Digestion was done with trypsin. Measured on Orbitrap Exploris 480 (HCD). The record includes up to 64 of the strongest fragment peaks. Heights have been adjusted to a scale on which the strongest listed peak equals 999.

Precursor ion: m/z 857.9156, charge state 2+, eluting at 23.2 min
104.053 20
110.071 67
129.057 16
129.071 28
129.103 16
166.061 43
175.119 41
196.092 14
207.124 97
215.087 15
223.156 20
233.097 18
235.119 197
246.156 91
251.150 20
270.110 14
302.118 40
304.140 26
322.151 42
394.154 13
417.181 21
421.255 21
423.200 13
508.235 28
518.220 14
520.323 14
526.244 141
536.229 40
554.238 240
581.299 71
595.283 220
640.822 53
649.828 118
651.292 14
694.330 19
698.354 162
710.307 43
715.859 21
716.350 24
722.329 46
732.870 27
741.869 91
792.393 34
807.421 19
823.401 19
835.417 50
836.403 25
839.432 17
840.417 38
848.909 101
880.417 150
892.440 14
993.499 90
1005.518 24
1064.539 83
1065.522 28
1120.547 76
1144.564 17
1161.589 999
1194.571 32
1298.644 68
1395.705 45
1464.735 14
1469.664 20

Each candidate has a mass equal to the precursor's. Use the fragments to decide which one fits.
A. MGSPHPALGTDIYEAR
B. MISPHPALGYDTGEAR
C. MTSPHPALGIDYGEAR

The answer is MTSPHPALGIDYGEAR, option C.

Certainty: near certain, 99%
Explained peaks: imm(M) (104.053), imm(H) (110.071), y1 (175.119), int(PH-CO) (207.124), b2-H2O (215.087), b2 (233.097), int(PH) (235.119), y2 (246.156), b3-H2O (302.118), int(SPH-H2O) (304.140), int(SPH) (322.151), b4 (417.181), int(TSPH) (423.200), a5 (526.244), b5-H2O (536.229), b5 (554.238), y11++ (581.299), y5 (595.283), y12-H2O++ (640.822), y12++ (649.828), b6 (651.292), a7 (694.330), y13++ (698.354), y6 (710.307), b7 (722.329), y14-H2O++ (732.870), y14++ (741.869), y15++ (792.393), a8 (807.421), y7 (823.401), b8 (835.417), prec-H2O++ (848.909), y8 (880.417), b9 (892.440), y9 (993.499), b10 (1005.518), y10 (1064.539), b11 (1120.547), y11-NH3 (1144.564), y11 (1161.589), y12 (1298.644), y13 (1395.705), y14-H2O (1464.735), b14 (1469.664)